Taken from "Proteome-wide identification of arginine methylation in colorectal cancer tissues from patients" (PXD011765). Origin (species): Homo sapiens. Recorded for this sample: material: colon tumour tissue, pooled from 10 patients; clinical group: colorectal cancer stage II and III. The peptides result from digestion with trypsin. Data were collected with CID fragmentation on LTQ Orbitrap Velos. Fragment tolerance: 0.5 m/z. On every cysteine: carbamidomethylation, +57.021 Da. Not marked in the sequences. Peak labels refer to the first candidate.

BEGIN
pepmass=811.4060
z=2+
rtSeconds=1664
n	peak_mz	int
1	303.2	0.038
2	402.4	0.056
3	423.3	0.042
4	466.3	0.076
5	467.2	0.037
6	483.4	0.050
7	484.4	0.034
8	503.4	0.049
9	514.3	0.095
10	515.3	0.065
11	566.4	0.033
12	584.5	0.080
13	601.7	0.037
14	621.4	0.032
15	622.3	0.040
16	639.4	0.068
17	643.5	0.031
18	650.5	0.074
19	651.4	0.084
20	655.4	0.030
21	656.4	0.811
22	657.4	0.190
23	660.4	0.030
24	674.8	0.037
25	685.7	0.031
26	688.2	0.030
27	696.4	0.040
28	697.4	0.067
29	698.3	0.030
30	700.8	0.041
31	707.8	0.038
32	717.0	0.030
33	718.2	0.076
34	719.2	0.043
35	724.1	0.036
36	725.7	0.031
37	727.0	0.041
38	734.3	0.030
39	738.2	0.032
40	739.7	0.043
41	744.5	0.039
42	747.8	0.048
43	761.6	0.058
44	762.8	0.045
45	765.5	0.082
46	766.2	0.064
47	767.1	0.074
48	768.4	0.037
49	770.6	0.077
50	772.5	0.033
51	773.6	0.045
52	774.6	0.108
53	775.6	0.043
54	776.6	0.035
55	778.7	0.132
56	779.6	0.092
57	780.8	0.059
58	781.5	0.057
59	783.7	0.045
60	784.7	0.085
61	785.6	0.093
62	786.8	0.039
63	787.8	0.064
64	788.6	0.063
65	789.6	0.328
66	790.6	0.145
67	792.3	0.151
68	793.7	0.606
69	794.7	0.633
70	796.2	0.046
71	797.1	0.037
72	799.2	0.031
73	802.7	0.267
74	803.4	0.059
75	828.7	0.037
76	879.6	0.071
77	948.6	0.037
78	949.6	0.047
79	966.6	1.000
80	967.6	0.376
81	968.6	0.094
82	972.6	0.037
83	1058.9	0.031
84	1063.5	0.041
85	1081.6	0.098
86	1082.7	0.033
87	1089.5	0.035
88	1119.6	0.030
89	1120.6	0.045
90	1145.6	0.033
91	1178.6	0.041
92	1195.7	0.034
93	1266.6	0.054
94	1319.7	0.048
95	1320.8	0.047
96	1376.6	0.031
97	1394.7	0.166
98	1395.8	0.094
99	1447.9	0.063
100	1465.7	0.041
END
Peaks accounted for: 303.2 y3, 402.4 y4, 503.4 y5, 650.5 y6, 879.6 y8, 966.6 y9, 1081.6 y10, 1266.6 y12, 1394.7 y14, 656.4 b7, 972.6 b10, 1119.6 b11, 1447.9 b15, 948.6 y9-H2O, 949.6 y9-NH3, 1063.5 y10-H2O, 1178.6 y11-NH3, 639.4 b7-NH3, 651.4 b13-H2O++, 802.7 prec-H2O++, 657.4 b7 M+1, 967.6 y9 M+1, 1082.7 y10 M+1, 1395.8 y14 M+1
Candidate: GR[Methyl]GAANDSTQFTVAGR (99%)
PTMs: methylation on R2
Elemental formula: C66H108N24O24
Monoisotopic mass: 1620.7968 Da
Precursor error: +0.4 ppm
Cleavages seen: 10 of 15
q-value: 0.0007
Source protein: Supervillin (SVIL, O95425)
Taxon: Homo sapiens
Observed mass: 1620.797 Da